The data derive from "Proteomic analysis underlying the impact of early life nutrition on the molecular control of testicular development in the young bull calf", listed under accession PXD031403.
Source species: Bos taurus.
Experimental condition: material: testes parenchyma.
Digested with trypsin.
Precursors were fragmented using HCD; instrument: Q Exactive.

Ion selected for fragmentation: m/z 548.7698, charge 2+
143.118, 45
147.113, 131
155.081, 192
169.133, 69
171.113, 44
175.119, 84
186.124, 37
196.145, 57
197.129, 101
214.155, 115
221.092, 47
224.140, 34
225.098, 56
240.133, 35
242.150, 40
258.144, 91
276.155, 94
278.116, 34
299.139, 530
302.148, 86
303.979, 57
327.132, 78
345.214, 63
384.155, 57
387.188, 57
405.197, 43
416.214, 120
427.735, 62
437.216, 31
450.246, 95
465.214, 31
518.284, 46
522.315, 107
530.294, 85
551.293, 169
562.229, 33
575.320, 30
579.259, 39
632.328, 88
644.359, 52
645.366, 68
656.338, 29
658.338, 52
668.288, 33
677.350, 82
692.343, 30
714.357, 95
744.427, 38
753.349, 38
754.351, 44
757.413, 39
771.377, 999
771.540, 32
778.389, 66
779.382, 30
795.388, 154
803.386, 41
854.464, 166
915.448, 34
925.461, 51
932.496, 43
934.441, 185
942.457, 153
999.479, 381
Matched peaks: y1 +K 147.113; y2 +E 276.155; y3 +E 405.197; y4 +L 518.284; y5 +N 632.328; y6 +Y 795.388; y7 +F 942.457; y8 +G 999.479; b2 +PG 155.081; b3 +F 302.148; b4 +Y 465.214; b5 +N 579.259; b6 +L 692.343; y2-H2O 258.144; y3-H2O 387.188; b5-NH3 562.229; b7-H2O 803.386; a4 437.216
Leading candidate: PGFYNLEEK
Conf.: almost certain
Elemental formula: C51H73N11O16; Theoretical neutral mass: 1095.5237 Da; Mass error: +1.2 ppm; Cleavages seen: 8 of 8; Species: Bos taurus; Precursor neutral mass: 1095.525 Da